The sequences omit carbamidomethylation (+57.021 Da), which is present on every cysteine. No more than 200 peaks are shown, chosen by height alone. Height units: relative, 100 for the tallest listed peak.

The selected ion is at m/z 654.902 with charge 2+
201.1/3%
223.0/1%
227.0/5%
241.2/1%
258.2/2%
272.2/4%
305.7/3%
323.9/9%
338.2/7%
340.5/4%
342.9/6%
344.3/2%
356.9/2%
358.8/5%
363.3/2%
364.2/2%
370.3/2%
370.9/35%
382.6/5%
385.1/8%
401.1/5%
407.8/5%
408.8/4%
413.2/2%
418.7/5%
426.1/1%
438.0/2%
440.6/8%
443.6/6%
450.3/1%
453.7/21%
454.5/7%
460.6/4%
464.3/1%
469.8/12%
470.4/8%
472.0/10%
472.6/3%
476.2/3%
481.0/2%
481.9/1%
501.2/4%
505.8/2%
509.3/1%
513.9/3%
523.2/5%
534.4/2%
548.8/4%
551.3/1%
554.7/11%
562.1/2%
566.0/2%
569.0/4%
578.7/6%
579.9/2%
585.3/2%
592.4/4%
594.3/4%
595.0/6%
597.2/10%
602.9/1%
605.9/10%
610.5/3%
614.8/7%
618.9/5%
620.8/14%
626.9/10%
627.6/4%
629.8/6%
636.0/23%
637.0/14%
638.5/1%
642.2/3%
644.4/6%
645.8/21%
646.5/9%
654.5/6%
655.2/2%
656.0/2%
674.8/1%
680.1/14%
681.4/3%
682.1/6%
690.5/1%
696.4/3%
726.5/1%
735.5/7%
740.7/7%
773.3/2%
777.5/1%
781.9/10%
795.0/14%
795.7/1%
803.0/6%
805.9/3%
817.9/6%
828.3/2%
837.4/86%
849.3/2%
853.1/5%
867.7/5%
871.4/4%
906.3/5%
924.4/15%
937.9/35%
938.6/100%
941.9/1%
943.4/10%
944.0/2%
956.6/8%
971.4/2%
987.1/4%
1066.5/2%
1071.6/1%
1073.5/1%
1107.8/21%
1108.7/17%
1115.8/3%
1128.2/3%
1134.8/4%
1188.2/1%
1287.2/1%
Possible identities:
1. SLGITPIIEPIR, 99%
Modifications: none | Formula: C60H105N15O17 | Theoretical neutral mass: 1307.7813 Da | Matched intensity: 36% | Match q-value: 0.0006 | Protein: Peptidase T (pepT, A0A2T5ILM0) | Protein's organism: Trichococcus patagoniensis
Fragment matches:
y8 938.6
y7 837.4
b4 or y6^2+ 370.9
precursor-18^2+ 645.8
b9 924.4
y8^2+ 469.8
y10^2+ 554.7
b5 472.0
y3 385.1
b9-18 906.3
b2 201.1
b3 258.2

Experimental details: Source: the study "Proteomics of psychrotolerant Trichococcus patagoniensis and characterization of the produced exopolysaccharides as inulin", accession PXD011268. organism=Trichococcus patagoniensis. Cells lysed by French press; 40 µg protein run briefly on SDS gel, Coomassie stained, reduced and carbamidomethylated, cut into 4 slices, in-gel trypsin digestion; nanoLC–LTQ-Orbitrap XL MS/MS. Conditions of this sample: strain: DSM 18806T; material: cells; treatment: growth at 0 °C; extract: French press lysate, in-gel tryptic digest; fraction: gel slice c. Protease for the digest: trypsin. The experiment used CID for fragmentation. Expect fragment mass errors of up to 0.5 m/z.